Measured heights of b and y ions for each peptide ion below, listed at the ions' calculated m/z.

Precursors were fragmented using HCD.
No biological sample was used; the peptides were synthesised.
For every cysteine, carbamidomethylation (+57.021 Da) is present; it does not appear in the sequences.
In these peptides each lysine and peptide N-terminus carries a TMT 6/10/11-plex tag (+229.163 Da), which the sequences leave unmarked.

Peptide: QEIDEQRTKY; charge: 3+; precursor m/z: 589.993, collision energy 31
mz:462.777 rel:83.3 ann:y5²⁺
mz:487.271 rel:16.7 ann:b2
mz:527.298 rel:100.0 ann:y6²⁺
mz:640.387 rel:16.7 ann:y3
mz:715.382 rel:83.3 ann:b4
mz:844.425 rel:50.0 ann:b5

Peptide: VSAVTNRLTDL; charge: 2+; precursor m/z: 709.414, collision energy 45
mz:132.102 rel:5.0 ann:y1
mz:247.129 rel:11.0 ann:y2
mz:329.239 rel:52.0 ann:b1
mz:348.177 rel:4.0 ann:y3
mz:416.271 rel:47.0 ann:b2
mz:479.288 rel:15.0 ann:b7²⁺
mz:487.308 rel:100.0 ann:b3
mz:586.376 rel:81.0 ann:b4
mz:617.362 rel:5.0 ann:y5
mz:643.867 rel:10.0 ann:b10²⁺
mz:687.424 rel:27.0 ann:b5
mz:731.405 rel:4.0 ann:y6
mz:801.467 rel:15.0 ann:b6
mz:832.452 rel:4.0 ann:y7
mz:931.521 rel:3.0 ann:y8
mz:1002.558 rel:3.0 ann:y9
mz:1089.590 rel:11.0 ann:y10

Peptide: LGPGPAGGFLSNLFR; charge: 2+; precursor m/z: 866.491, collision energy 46
mz:175.119 rel:97.0 ann:y1
mz:322.187 rel:21.0 ann:y2
mz:343.254 rel:100.0 ann:b1
mz:400.276 rel:78.0 ann:b2
mz:435.271 rel:14.0 ann:y3
mz:497.328 rel:8.0 ann:b3
mz:549.314 rel:15.0 ann:y4
mz:554.350 rel:64.0 ann:b4
mz:618.330 rel:3.0 ann:y12²⁺
mz:636.346 rel:14.0 ann:y5
mz:651.403 rel:2.0 ann:b5
mz:722.440 rel:16.0 ann:b6
mz:749.430 rel:9.0 ann:y6
mz:779.461 rel:13.0 ann:b7
mz:836.483 rel:58.0 ann:b8
mz:896.499 rel:4.0 ann:y7
mz:953.520 rel:7.0 ann:y8
mz:983.551 rel:27.0 ann:b9
mz:1010.542 rel:18.0 ann:y9
mz:1081.579 rel:10.0 ann:y10
mz:1096.635 rel:3.0 ann:b10
mz:1178.632 rel:10.0 ann:y11
mz:1183.667 rel:2.0 ann:b11
mz:1235.653 rel:10.0 ann:y12
mz:1297.710 rel:2.0 ann:b12
mz:1332.706 rel:7.0 ann:y13
mz:1389.727 rel:10.0 ann:y14

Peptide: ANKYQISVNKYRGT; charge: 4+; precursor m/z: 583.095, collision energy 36
mz:386.758 rel:33.3 ann:b3²⁺
mz:468.289 rel:33.3 ann:b4²⁺
mz:532.319 rel:100.0 ann:b5²⁺
mz:612.043 rel:33.3 ann:b10³⁺

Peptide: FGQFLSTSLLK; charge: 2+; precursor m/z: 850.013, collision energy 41
mz:376.276 rel:98.0 ann:y1
mz:377.239 rel:48.0 ann:b1
mz:434.260 rel:45.0 ann:b2
mz:489.360 rel:48.0 ann:y2
mz:562.319 rel:100.0 ann:b3
mz:602.444 rel:18.0 ann:y3
mz:633.387 rel:1.0 ann:y9²⁺
mz:689.476 rel:21.0 ann:y4
mz:709.387 rel:66.0 ann:b4
mz:790.524 rel:13.0 ann:y5
mz:822.471 rel:33.0 ann:b5
mz:877.556 rel:24.0 ann:y6
mz:909.503 rel:20.0 ann:b6
mz:990.640 rel:9.0 ann:y7
mz:1010.551 rel:10.0 ann:b7
mz:1097.583 rel:17.0 ann:b8
mz:1137.708 rel:6.0 ann:y8
mz:1210.667 rel:7.0 ann:b9
mz:1265.767 rel:1.0 ann:y9
mz:1322.788 rel:5.0 ann:y10
mz:1323.751 rel:6.0 ann:b10

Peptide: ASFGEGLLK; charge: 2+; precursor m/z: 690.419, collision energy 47
mz:301.207 rel:100.0 ann:b1
mz:376.276 rel:83.0 ann:y1
mz:388.239 rel:76.0 ann:b2
mz:489.360 rel:34.0 ann:y2
mz:535.308 rel:22.0 ann:b3
mz:592.329 rel:22.0 ann:b4
mz:602.444 rel:7.0 ann:y3
mz:659.465 rel:18.0 ann:y4
mz:721.372 rel:29.0 ann:b5
mz:778.393 rel:51.0 ann:b6
mz:788.508 rel:4.0 ann:y5
mz:845.529 rel:9.0 ann:y6
mz:891.477 rel:17.0 ann:b7
mz:992.598 rel:3.0 ann:y7
mz:1004.561 rel:4.0 ann:b8
mz:1079.630 rel:3.0 ann:y8

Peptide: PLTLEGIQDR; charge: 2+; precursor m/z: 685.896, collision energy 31
mz:175.119 rel:100.0 ann:y1
mz:290.146 rel:4.0 ann:y2
mz:440.307 rel:26.0 ann:b2
mz:541.355 rel:20.0 ann:b3
mz:588.310 rel:56.0 ann:y5
mz:654.439 rel:14.0 ann:b4
mz:717.353 rel:12.0 ann:y6
mz:783.481 rel:44.0 ann:b5
mz:830.437 rel:17.0 ann:y7
mz:840.503 rel:30.0 ann:b6
mz:931.484 rel:17.0 ann:y8
mz:953.587 rel:24.0 ann:b7
mz:1044.568 rel:5.0 ann:y9
mz:1081.646 rel:7.0 ann:b8
mz:1196.672 rel:36.0 ann:b9

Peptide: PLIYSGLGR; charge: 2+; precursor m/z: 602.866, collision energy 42
mz:175.119 rel:83.0 ann:y1
mz:232.140 rel:17.0 ann:y2
mz:327.223 rel:7.0 ann:b1
mz:345.224 rel:11.0 ann:y3
mz:402.246 rel:23.0 ann:y4
mz:440.307 rel:100.0 ann:b2
mz:489.278 rel:25.0 ann:y5
mz:553.391 rel:88.0 ann:b3
mz:652.341 rel:36.0 ann:y6
mz:716.454 rel:25.0 ann:b4
mz:765.425 rel:25.0 ann:y7
mz:803.486 rel:16.0 ann:b5
mz:860.508 rel:39.0 ann:b6
mz:878.509 rel:17.0 ann:y8
mz:973.592 rel:6.0 ann:b7

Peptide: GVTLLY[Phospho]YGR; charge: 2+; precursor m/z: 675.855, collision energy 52
mz:175.119 rel:69.0 ann:y1
mz:232.140 rel:26.0 ann:y2
mz:287.192 rel:64.0 ann:b1
mz:386.260 rel:53.0 ann:b2
mz:395.204 rel:13.0 ann:y3
mz:487.308 rel:100.0 ann:b3
mz:600.392 rel:47.0 ann:b4
mz:638.233 rel:5.0 ann:y4
mz:713.476 rel:9.0 ann:b5
mz:751.317 rel:3.0 ann:y5
mz:864.402 rel:2.0 ann:y6

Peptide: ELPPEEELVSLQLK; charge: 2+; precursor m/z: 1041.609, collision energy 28
mz:359.213 rel:35.0 ann:b1
mz:376.276 rel:24.0 ann:y1
mz:472.297 rel:100.0 ann:b2
mz:489.360 rel:15.0 ann:y2
mz:569.350 rel:10.0 ann:b3
mz:617.418 rel:11.0 ann:y3
mz:730.502 rel:7.0 ann:y4
mz:795.445 rel:6.0 ann:b5
mz:805.964 rel:67.0 ann:y12²⁺
mz:817.534 rel:15.0 ann:y5
mz:862.506 rel:8.0 ann:y13²⁺
mz:916.603 rel:5.0 ann:y6
mz:1029.687 rel:6.0 ann:y7
mz:1158.729 rel:6.0 ann:y8
mz:1166.614 rel:6.0 ann:b8
mz:1265.683 rel:12.0 ann:b9
mz:1287.772 rel:7.0 ann:y9
mz:1513.867 rel:8.0 ann:y11
mz:1610.920 rel:44.0 ann:y12
mz:1706.941 rel:6.0 ann:b13

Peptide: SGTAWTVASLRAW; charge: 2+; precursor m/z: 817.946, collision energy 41
mz:205.097 rel:21.0 ann:y1
mz:276.134 rel:14.0 ann:y2
mz:317.202 rel:42.0 ann:b1
mz:374.224 rel:30.0 ann:b2
mz:432.235 rel:13.0 ann:y3
mz:475.271 rel:61.0 ann:b3
mz:545.319 rel:14.0 ann:y4
mz:546.308 rel:100.0 ann:b4
mz:632.352 rel:13.0 ann:y5
mz:680.383 rel:22.0 ann:b11²⁺
mz:703.389 rel:19.0 ann:y6
mz:732.388 rel:57.0 ann:b5
mz:802.457 rel:13.0 ann:y7
mz:833.435 rel:90.0 ann:b6
mz:903.505 rel:27.0 ann:y8
mz:932.504 rel:29.0 ann:b7
mz:1003.541 rel:23.0 ann:b8
mz:1089.584 rel:18.0 ann:y9
mz:1090.573 rel:23.0 ann:b9
mz:1160.621 rel:9.0 ann:y10
mz:1203.657 rel:7.0 ann:b10

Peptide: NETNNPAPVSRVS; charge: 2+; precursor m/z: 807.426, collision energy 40
mz:205.118 rel:3.0 ann:y2
mz:344.213 rel:38.0 ann:b1
mz:361.219 rel:8.0 ann:y3
mz:448.251 rel:10.0 ann:y4
mz:473.256 rel:39.0 ann:b2
mz:547.320 rel:4.0 ann:y5
mz:574.303 rel:22.0 ann:b3
mz:644.373 rel:32.0 ann:y6
mz:688.346 rel:44.0 ann:b4
mz:705.370 rel:41.0 ann:b11²⁺
mz:715.410 rel:9.0 ann:y7
mz:754.905 rel:6.0 ann:b12²⁺
mz:802.389 rel:100.0 ann:b5
mz:812.462 rel:52.0 ann:y8
mz:899.442 rel:14.0 ann:b6
mz:926.505 rel:17.0 ann:y9
mz:970.479 rel:40.0 ann:b7
mz:1040.548 rel:11.0 ann:y10
mz:1141.596 rel:17.0 ann:y11
mz:1166.600 rel:3.0 ann:b9
mz:1253.632 rel:6.0 ann:b10
mz:1270.639 rel:10.0 ann:y12

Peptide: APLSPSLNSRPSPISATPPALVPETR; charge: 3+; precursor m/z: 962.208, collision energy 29
mz:175.119 rel:6.2 ann:y1
mz:276.167 rel:31.2 ann:y2
mz:301.207 rel:62.5 ann:b1
mz:490.282 rel:6.2 ann:y9²⁺
mz:502.262 rel:12.5 ann:y4
mz:511.344 rel:6.2 ann:b3
mz:598.376 rel:12.5 ann:b4
mz:626.864 rel:12.5 ann:b10²⁺
mz:953.533 rel:18.8 ann:b17²⁺
mz:979.557 rel:25.0 ann:y9
mz:1086.105 rel:6.2 ann:b20²⁺
mz:1142.647 rel:12.5 ann:b21²⁺
mz:1144.124 rel:25.0 ann:y22²⁺
mz:1187.640 rel:12.5 ann:y23²⁺
mz:1192.181 rel:12.5 ann:b22²⁺
mz:1292.708 rel:100.0 ann:y25²⁺
mz:1305.229 rel:12.5 ann:b24²⁺
mz:1632.896 rel:12.5 ann:y16

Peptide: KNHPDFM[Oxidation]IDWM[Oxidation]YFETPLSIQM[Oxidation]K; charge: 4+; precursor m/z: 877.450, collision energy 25
mz:326.189 rel:14.3 ann:y3²⁺
mz:376.276 rel:28.6 ann:y1
mz:523.311 rel:28.6 ann:y2
mz:531.315 rel:85.7 ann:y7²⁺
mz:581.839 rel:28.6 ann:y8²⁺
mz:635.985 rel:42.8 ann:b11³⁺
mz:651.370 rel:57.1 ann:y3
mz:690.339 rel:28.6 ann:b12³⁺
mz:739.362 rel:14.3 ann:b13³⁺
mz:764.454 rel:28.6 ann:y4
mz:782.376 rel:28.6 ann:b14³⁺
mz:786.916 rel:28.6 ann:b9²⁺
mz:816.059 rel:42.8 ann:b15³⁺
mz:851.486 rel:42.8 ann:y5
mz:879.956 rel:14.3 ann:b10²⁺
mz:953.473 rel:42.8 ann:b11²⁺
mz:1035.005 rel:28.6 ann:b12²⁺
mz:1061.623 rel:100.0 ann:y7
mz:1162.670 rel:14.3 ann:y8
mz:1173.060 rel:28.6 ann:b14²⁺
mz:1223.584 rel:57.1 ann:b15²⁺